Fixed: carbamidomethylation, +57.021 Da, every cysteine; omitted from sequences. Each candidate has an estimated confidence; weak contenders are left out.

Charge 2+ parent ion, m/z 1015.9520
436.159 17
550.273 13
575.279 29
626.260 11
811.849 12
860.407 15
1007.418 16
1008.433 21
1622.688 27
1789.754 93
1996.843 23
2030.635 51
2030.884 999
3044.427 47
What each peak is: 626.260: y5; 1789.754: y15; 550.273: b5
Ranking:
1) IQHGNPNEDLTWDFGCK: 60%

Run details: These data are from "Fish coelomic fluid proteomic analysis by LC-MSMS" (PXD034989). Digest: trypsin. Spectra from timsTOF Pro.